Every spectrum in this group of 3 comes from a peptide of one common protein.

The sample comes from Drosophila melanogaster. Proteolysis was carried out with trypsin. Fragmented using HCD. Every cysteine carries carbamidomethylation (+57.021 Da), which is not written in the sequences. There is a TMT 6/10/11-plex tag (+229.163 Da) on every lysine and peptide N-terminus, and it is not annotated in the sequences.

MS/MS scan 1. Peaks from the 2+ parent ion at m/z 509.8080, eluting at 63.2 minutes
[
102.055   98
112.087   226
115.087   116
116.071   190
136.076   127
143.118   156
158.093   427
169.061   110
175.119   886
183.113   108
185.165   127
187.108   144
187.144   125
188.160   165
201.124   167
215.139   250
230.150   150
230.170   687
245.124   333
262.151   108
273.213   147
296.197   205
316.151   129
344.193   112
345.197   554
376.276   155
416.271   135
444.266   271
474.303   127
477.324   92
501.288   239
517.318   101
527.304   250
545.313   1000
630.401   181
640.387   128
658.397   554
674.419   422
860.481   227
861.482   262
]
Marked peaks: immonium R-NH3 at 112.087, y1-NH3 at 158.093, y1 at 175.119, internal VT-H2O at 183.113, internal VS at 187.108, internal TL-CO at 187.144, internal VT at 201.124, internal TL at 215.139, tag ion at 230.170, y2-NH3 at 245.124, y2 at 262.151, y3-NH3 at 344.193, b1 at 345.197, a2 at 416.271, b2 at 444.266, y4 at 474.303, a3 at 517.318, b3-H2O at 527.304, b3 at 545.313, a4 at 630.401, b4-H2O at 640.387, b4 at 658.397, y6 at 674.419
Best match: DVTLVSR, 0.99

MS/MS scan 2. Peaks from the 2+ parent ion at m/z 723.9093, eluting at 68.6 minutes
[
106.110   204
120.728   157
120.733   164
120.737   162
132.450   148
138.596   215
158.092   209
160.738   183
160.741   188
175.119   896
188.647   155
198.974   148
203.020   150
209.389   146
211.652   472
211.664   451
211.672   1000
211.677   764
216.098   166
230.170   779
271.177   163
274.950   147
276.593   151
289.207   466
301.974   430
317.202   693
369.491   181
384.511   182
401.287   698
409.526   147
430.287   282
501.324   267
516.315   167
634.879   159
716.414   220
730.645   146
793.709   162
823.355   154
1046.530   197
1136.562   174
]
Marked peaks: y1-NH3 at 158.092, y1 at 175.119, tag ion at 230.170, y2-NH3 at 271.177, a1 at 289.207, b1 at 317.202, y3 at 401.287, b2 at 430.287, b3 at 501.324, y4 at 516.315, b5 at 716.414, b8 at 1046.530
Best match: SIATNNTDLLR, 0.99

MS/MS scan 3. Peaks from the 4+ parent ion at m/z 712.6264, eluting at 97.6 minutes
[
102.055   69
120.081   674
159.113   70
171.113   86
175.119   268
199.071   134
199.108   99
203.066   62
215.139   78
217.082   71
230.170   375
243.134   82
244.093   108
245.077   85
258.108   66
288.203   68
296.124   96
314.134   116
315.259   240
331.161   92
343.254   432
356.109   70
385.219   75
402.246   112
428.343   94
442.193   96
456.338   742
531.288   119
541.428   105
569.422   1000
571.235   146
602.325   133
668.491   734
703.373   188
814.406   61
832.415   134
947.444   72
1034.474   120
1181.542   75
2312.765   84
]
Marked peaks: immonium E at 102.055, immonium F at 120.081, internal PT-CO at 171.113, y1 at 175.119, internal TD-H2O at 199.071, internal PT at 199.108, internal SD at 203.066, internal EI-CO at 215.139, internal TD at 217.082, tag ion at 230.170, internal EI at 243.134, internal DQ at 244.093, internal DE at 245.077, internal QE at 258.108, y2 at 288.203, internal PTD-H2O at 296.124, internal PTD at 314.134, a1 at 315.259, b1 at 343.254, y3-NH3 at 385.219, y3 at 402.246, a2 at 428.343, internal PTDQ at 442.193, b2 at 456.338, y4 at 531.288, a3 at 541.428, b3 at 569.422, internal PTDQE at 571.235, y5 at 602.325, b4 at 668.491, y6 at 703.373, y7-H2O at 814.406, y7 at 832.415, y8 at 947.444, y9 at 1034.474, y10 at 1181.542
Best match: ILLVPTDQEIESVFSDETAENLR, 0.99

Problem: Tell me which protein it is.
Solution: Integrator complex subunit 3 (IntS3, Q7PLS8).

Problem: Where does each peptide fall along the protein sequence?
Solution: DVTLVSR (88-94), ILLVPTDQEIESVFSDETAENLR (530-552), SIATNNTDLLR (767-777).

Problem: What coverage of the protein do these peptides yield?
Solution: Coverage = 41/1068 residues = 4%.